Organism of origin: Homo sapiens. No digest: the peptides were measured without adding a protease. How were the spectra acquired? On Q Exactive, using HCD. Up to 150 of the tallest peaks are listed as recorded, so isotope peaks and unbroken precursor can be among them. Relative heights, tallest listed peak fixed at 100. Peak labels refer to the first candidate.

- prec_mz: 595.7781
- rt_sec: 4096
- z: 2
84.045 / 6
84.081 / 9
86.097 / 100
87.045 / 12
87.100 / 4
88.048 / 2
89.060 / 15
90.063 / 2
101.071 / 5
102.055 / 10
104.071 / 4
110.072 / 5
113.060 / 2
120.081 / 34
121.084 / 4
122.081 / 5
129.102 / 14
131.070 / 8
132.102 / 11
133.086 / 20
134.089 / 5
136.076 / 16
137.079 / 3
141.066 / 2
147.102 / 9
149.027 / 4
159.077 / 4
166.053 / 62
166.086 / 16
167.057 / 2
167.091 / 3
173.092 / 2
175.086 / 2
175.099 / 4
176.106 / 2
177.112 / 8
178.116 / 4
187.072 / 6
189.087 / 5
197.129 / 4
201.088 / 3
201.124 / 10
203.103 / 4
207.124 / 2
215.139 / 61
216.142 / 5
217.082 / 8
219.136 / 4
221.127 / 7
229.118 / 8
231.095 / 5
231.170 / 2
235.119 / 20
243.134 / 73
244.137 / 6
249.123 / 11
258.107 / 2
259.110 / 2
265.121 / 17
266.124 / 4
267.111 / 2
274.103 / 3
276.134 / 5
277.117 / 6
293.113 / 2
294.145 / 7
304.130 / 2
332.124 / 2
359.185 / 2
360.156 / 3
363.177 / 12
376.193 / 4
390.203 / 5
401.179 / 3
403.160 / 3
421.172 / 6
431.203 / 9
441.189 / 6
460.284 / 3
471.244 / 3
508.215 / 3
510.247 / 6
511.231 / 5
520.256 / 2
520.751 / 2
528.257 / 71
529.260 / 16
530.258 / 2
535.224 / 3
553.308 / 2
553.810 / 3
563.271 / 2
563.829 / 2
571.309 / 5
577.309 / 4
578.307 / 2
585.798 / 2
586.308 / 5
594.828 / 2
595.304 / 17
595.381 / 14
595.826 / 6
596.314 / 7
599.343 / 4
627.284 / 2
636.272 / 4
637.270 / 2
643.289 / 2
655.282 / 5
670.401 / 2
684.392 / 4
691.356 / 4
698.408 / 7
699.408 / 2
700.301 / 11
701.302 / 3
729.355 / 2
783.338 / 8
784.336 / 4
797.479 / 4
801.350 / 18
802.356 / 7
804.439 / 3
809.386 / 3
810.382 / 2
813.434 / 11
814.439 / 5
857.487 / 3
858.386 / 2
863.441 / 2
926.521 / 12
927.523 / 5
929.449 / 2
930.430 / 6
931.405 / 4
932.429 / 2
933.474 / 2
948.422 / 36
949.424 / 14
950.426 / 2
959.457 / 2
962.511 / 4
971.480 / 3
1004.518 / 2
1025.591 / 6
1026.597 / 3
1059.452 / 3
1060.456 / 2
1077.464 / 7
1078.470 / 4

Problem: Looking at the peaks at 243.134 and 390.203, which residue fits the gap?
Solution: Spacing 147.069 -> phenylalanine (F), residue mass 147.068.

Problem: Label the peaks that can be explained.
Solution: y1 (166.09); y2 (294.15); y3 (431.20); y4 (528.26); y5 (643.29); y6 (700.30); y7 (801.35); y7++ (401.18); y8 (948.42); y9 (1077.46); b2 (243.13); b3 (390.20); y2-H2O (276.13); y2-NH3 (277.12); y4-H2O (510.25); y4-NH3 (511.23); y7-H2O (783.34); y9-H2O (1059.45); a2 (215.14); internal TG-H2O (141.07); internal TG (159.08); internal PH-CO (207.12); internal FT-CO (221.13); internal PH (235.12); internal FT (249.12); internal HQ (266.12); internal TGD (274.10); internal PHQ (363.18); internal FTGD (421.17); E-H2O immonium (84.05); L/I immonium (86.10); Q immonium (101.07); E immonium (102.06); H immonium (110.07); F immonium (120.08); L/I immonium M+1 (87.10); F immonium M+1 (121.08); y1 M+1 (167.09); a2 M+1 (216.14); b2 M+1 (244.14); y4 M+1 (529.26); y4 M+2 (530.26); y6 M+1 (701.30); y7-H2O M+1 (784.34); y7 M+1 (802.36); y8 M+1 (949.42); y8 M+2 (950.43); y9-H2O M+1 (1060.46); y9 M+1 (1078.47)

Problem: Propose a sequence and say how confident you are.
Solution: {"IEFTGDPHQF": "99%"}
Another precursor seems to contribute: VEVKDIELVM[Oxidation] (2+), giving y1 (166.05); b2 (229.12); y2 (265.12); b5 (571.31); b6 (684.39); b7 (813.43); b8 (926.52); b9 (1025.59)